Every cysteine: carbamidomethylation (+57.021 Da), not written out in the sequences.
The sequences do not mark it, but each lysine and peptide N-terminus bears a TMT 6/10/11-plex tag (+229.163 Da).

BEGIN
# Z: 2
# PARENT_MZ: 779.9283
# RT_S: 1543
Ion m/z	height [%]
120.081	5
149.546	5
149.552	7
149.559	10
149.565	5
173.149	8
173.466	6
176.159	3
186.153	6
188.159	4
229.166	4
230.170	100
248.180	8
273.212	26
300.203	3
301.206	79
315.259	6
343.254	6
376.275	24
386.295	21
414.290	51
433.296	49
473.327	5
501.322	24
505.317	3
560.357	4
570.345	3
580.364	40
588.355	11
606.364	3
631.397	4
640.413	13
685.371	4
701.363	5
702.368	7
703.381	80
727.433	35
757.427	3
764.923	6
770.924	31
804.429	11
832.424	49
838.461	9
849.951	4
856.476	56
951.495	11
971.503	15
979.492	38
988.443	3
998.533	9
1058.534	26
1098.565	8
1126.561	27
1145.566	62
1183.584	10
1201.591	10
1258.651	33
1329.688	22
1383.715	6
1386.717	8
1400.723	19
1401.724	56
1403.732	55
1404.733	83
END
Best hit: AISSDEFFGK (firm)
PTMs: only the fixed ones
Elemental formula: C66[13C]8H113N13[15N]2O21
Calculated monoisotopic mass: 1557.8445 Da
Matched intensity: 70%
Backbone bonds with an ion: 9 of 9
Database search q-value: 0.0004
Source protein: ARF GTPase activator-like protein (CTHT_0038820, G0S3T9)
Neutral mass: 1557.842 Da
Order not shown by the fragments: none
Annotated peaks: 230.170 is cleaved tag, 703.381 is b_5, 301.206 is b_1, 1145.566 is y_8, 856.476 is y_5, 414.290 is b_2, 433.296 is y_2, 832.424 is b_6, 580.364 is y_3, 979.492 is b_7, 727.433 is y_4, 1258.651 is y_9, 770.924 is precursor-H2O++, 1126.561 is b_8, 1058.534 is y_7, 273.212 is a_1, 376.275 is y_1, 501.322 is b_3, 386.295 is a_2, 971.503 is y_6, 951.495 is a_7, 588.355 is b_4, 804.429 is a_6, 1183.584 is b_9, 838.461 is y_5-H2O, 1098.565 is a_8, 120.081 is imm(F), 473.327 is a_3, 685.371 is b_5-H2O, 560.357 is a_4, 570.345 is b_4-H2O

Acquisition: The biological source of the sample is Thermochaetoides thermophila. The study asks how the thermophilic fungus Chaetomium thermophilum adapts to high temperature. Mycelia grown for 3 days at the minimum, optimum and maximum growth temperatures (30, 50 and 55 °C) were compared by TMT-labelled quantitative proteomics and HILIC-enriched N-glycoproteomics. Experimental condition: strain: CGMCC 3.17990; material: mycelium; medium: CCM medium; time: 3 days growth; temperature: 30, 50 and 55 °C mixed in one TMT set; fraction: 2. Proteins were proteolysed with trypsin. MS/MS on Q Exactive Plus, fragmentation by HCD.